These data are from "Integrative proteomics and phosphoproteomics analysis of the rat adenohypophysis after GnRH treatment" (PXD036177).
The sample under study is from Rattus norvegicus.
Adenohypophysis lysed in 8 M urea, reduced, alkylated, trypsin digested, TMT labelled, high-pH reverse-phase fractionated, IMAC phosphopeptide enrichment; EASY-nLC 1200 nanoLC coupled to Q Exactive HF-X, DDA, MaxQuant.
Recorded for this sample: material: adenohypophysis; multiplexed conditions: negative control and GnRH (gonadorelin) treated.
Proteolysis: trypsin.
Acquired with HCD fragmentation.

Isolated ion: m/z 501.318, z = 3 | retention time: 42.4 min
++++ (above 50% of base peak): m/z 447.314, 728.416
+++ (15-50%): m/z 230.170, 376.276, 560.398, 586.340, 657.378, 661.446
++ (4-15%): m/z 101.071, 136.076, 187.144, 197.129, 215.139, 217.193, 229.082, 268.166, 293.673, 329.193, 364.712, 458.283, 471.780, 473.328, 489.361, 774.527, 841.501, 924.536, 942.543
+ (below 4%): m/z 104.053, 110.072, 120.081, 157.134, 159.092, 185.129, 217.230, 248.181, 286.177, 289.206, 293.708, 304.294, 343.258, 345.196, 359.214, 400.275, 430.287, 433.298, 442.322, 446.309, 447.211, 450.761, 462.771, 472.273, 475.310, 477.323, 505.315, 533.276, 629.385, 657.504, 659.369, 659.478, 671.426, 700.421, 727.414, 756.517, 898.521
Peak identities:
y1 +K[TMT6plex]	376.28
y2 +A	447.31
y3 +L	560.40
y4 +T	661.45
y5 +L	774.53
b1 +[TMT6plex]-E	359.21
b2 +V	458.28
b3 +Q	586.34
b4 +A	657.38
b5 +A	728.42
b6 +L	841.50
b7 +T	942.54
y5-H2O	756.52
b7-H2O	924.54
a2	430.29
a4	629.39
a5	700.42
internal AL-CO	157.13
internal AL	185.13
internal LT-CO	187.14
internal LT-H2O	197.13
internal LT	215.14
internal ALT-H2O	268.17
internal ALT	286.18
immonium Q	101.07
cleaved tag	230.17
Putative peptide: [TMT6plex]-EVQAALTLAK[TMT6plex] (secure)
Molecular formula: C62[13C]8H122N14[15N]2O19
Matched intensity: 77%
Bond coverage: 9 of 9
Protein's organism: Rattus norvegicus
Observed mass: 1500.932 Da
Order not shown by the fragments: none